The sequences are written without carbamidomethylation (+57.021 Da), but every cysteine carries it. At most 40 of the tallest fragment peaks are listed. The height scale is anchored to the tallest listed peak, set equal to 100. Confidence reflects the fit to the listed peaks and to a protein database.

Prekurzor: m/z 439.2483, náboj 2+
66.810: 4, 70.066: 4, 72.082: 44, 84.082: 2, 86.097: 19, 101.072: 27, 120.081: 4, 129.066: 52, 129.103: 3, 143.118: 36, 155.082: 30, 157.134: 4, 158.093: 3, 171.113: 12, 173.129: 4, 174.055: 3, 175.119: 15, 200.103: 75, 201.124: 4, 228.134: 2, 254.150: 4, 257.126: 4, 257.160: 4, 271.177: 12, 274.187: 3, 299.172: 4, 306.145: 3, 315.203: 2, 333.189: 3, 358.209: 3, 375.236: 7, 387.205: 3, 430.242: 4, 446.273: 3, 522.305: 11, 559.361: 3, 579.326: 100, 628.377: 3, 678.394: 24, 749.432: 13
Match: GAAVGFTVR
ID confidence: 99%
Monoisotopic mass: 876.4818 Da
Mass error: +0.3 ppm
Bond coverage: 7 of 8
Protein's organism: Paracoccus denitrificans
Precursor neutral mass: 876.482 Da
What each peak is: 175.119 = y1, 274.187 = y2, 375.236 = y3, 522.305 = y4, 579.326 = y5, 678.394 = y6, 749.432 = y7, 129.066 = b2, 200.103 = b3, 299.172 = b4, 158.093 = y1-NH3, 257.160 = y2-NH3, 358.209 = y3-NH3, 101.072 = a2, 271.177 = a4, 430.242 = precursor-H2O++, 143.118 = int. AV-CO, 171.113 = int. AV, 173.129 = int. TV-CO, 201.124 = int. TV, 228.134 = int. AVG, 306.145 = int. GFT, 72.082 = immonium V, 120.081 = immonium F

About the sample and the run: Sample source (organism): Paracoccus denitrificans PD1222. The sample: strain: PD1222; material: cells; time: mid-exponential phase; extract: SDS lysate, tryptic peptides (SP3). Proteolysis: trypsin. What were the spectra measured on? Q Exactive.